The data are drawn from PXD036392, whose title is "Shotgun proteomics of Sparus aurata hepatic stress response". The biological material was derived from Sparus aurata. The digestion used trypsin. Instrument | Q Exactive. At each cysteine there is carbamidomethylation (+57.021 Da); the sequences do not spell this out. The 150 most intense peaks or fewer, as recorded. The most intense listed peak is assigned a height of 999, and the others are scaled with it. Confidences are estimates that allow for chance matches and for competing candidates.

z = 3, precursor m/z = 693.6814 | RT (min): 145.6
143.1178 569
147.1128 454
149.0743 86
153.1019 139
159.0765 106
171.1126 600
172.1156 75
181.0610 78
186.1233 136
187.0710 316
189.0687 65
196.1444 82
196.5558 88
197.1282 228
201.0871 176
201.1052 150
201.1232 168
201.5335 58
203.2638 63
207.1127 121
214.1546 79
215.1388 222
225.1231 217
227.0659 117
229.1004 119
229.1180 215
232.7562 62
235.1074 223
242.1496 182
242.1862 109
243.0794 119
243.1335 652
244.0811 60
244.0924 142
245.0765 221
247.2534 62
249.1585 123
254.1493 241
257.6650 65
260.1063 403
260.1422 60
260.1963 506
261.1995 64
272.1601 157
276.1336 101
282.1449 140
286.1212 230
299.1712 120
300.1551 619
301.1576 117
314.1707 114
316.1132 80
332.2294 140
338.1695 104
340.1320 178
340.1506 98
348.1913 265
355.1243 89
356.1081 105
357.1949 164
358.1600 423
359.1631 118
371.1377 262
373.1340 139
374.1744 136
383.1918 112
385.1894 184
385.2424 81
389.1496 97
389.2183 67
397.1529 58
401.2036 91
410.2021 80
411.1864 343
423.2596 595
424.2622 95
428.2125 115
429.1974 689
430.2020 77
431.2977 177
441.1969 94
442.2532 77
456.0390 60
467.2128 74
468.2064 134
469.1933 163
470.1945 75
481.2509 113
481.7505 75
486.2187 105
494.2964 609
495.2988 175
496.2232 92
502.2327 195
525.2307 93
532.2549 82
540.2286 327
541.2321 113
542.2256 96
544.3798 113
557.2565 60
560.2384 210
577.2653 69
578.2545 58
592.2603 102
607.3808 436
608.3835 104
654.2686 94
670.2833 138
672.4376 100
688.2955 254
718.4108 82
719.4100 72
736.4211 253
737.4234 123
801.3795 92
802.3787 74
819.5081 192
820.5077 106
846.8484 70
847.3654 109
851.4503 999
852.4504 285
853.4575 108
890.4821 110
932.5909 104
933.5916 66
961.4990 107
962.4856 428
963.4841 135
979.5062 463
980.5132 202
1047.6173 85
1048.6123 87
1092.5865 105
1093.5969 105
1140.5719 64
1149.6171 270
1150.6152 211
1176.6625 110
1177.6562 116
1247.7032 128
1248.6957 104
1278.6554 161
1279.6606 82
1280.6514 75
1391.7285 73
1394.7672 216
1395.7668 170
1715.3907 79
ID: ADLEMQIEGLQDELAYLK
Probability: 0.99
Modifications: none
Precursor mass error: -0.9 ppm
Explained intensity: 68%
Cleavages seen: 16 of 17
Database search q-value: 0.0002
Stretches of unproven order: A1-D2
Labelled peaks: 143.1178 (internal GL-CO), 147.1128 (y1), 159.0765 (a2), 171.1126 (internal GL), 172.1156 (internal GL isotope), 187.0710 (b2), 201.1232 (internal DL-CO), 207.1127 (internal AY-CO), 214.1546 (internal QI-CO), 215.1388 (internal LE-CO), 225.1231 (internal LE-H2O), 227.0659 (internal DE-H2O), 229.1180 (internal DL), 235.1074 (internal AY), 242.1496 (internal QI), 242.1862 (y2-H2O), 243.1335 (internal LE), 244.0924 (internal QD), 245.0765 (internal DE), 260.1063 (internal MQ), 260.1963 (y2), 261.1995 (y2 isotope), 272.1601 (a3), 282.1449 (b3-H2O), 299.1712 (internal GLQ), 300.1551 (b3), 301.1576 (b3 isotope), 314.1707 (internal ELA), 340.1506 (internal DLE-H2O), 348.1913 (internal LAY), 355.1243 (internal QDE-H2O), 358.1600 (internal DLE), 359.1631 (internal DLE isotope), 371.1377 (internal EMQ-H2O), 373.1340 (internal QDE), 374.1744 (internal LEM), 389.1496 (internal EMQ), 401.2036 (a4), 411.1864 (b4-H2O), 423.2596 (y3), 424.2622 (y3 isotope), 428.2125 (internal QIEG), 429.1974 (b4), 430.2020 (b4 isotope), 481.2509 (y8-H2O^2), 481.7505 (y8-H2O^2 isotope), 486.2187 (internal LQDE), 494.2964 (y4), 495.2988 (y4 isotope), 502.2327 (internal LEMQ), 542.2256 (b5-H2O), 560.2384 (b5), 607.3808 (y5), 608.3835 (y5 isotope), 670.2833 (b6-H2O), 688.2955 (b6), 718.4108 (y6-H2O), 719.4100 (y6-H2O isotope), 736.4211 (y6), 737.4234 (y6 isotope), 801.3795 (b7), 802.3787 (b7 isotope), 851.4503 (y7), 852.4504 (y7 isotope), 853.4575 (y7 2nd isotope), 961.4990 (y8-H2O), 962.4856 (y8-NH3), 963.4841 (y8-NH3 isotope), 979.5062 (y8), 980.5132 (y8 isotope), 1092.5865 (y9), 1093.5969 (y9 isotope), 1149.6171 (y10), 1150.6152 (y10 isotope), 1278.6554 (y11), 1279.6606 (y11 isotope), 1391.7285 (y12)